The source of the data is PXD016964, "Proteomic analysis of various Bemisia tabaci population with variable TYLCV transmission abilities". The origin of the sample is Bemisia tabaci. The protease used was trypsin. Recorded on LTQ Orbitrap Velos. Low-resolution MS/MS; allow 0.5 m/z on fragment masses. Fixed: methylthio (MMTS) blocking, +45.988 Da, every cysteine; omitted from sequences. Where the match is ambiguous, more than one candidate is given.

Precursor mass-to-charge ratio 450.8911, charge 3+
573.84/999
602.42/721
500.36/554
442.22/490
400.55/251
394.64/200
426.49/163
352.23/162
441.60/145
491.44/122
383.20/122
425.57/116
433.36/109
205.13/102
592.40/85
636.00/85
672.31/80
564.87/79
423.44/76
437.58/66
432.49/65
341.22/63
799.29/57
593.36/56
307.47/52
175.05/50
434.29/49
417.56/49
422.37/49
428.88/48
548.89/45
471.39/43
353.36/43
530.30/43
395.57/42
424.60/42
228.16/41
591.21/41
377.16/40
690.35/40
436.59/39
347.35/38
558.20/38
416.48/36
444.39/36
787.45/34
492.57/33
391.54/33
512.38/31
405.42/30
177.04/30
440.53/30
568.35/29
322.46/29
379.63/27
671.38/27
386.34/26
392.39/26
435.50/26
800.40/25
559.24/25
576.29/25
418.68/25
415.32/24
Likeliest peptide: FGFVTPFDHQR
Chance of being right: 95%
Modified residues: none; Theoretical neutral mass: 1349.6517 Da; Observed mass: 1349.651 Da; Stretches of unproven order: V4-T5, P6-Q10
Peak annotations: 573.84 (y9^2); 602.42 (y10^2); 500.36 (y8^2); 400.55 (y6^2); 352.23 (b3); 491.44 (y8-H2O^2); 383.20 (y9^3); 433.36 (b4-H2O); 205.13 (b2); 175.05 (y1); 353.36 (b3 isotope)